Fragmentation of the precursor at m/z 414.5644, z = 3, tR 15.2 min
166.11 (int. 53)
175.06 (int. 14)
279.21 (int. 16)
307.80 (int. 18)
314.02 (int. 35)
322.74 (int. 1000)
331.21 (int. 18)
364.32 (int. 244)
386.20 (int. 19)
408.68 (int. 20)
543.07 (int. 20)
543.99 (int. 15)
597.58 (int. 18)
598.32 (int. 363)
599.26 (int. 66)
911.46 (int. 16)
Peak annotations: y(1) +R = 175.06, y(2) +R = 331.21, y(2)^2 = 166.11, y(5)^2 +SPE = 322.74, b(2) +(+229.16)-GV = 386.20, b(4) +PD = 598.32, b(7) +SPE = 911.46, b(4) isotope = 599.26
Assignment: (+229.16)-GVPDSPERR (0.99)
PTMs: a TMT 6/10/11-plex tag on the N-terminus | Elemental formula: C49[13C]4H89N16[15N]O17 | Monoisotopic mass: 1240.6727 Da | Error: -1.1 ppm | Explained intensity: 80% | Order not fixed by the main ion series: G1-V2, P3-D4, S5-E7

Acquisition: Sample organism: Mus musculus. The study tests whether alternative complement pathway factor B (Cfb) is needed for sub-RPE deposit formation in Efemp1 R345W knock-in mice, a model with features of age-related macular degeneration. Eye proteomes from aged mice of different genotypes were compared by TMT11 multiplexed quantitative proteomics. All runs are fractions of one pooled labelled sample. Proteins were digested with trypsin. Instrument used: Orbitrap Fusion Lumos. Fragmentation used: CID. Fragment m/z values are accurate only to about 0.5.